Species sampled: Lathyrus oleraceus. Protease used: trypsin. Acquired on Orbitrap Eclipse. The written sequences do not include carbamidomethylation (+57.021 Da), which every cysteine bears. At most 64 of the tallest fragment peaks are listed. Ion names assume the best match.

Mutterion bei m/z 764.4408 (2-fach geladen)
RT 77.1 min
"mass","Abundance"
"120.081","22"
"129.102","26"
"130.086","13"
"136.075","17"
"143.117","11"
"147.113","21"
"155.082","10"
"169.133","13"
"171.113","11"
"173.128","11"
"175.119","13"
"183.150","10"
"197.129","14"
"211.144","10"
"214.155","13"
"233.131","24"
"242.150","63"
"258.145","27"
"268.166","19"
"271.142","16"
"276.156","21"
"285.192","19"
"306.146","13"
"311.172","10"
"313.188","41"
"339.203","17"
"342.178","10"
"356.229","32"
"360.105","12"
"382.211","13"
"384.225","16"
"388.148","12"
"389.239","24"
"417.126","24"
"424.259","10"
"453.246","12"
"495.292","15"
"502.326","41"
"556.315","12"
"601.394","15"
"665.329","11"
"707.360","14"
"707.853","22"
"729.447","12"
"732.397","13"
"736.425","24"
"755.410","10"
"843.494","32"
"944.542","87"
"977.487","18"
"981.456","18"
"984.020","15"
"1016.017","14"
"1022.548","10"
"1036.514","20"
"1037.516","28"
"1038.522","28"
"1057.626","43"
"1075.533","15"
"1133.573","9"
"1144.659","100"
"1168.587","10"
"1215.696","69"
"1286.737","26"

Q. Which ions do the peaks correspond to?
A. y1 +K = 147.11 | y2 +E = 276.16 | y3 +I = 389.24 | y4 +L = 502.33 | y5 +V = 601.39 | y6 +Q = 729.45 | y7 +N = 843.49 | y8 +T = 944.54 | y9 +L = 1057.63 | y10 +S = 1144.66 | y11 +A = 1215.70 | y12 +A = 1286.74 | b3 +AGL = 242.15 | b4 +A = 313.19 | b5 +A = 384.23 | y1-H2O = 129.10 | y1-NH3 = 130.09 | y2-H2O = 258.15 | b6-H2O = 453.25 | a3 = 214.16 | a4 = 285.19 | a5 = 356.23 | internal GL-CO = 143.12 | internal GL = 171.11 | internal NQV = 342.18

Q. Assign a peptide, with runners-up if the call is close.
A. {"AGLAASLTNQVLIEK": 0.99}

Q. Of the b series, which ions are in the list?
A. b3, b4 and b5.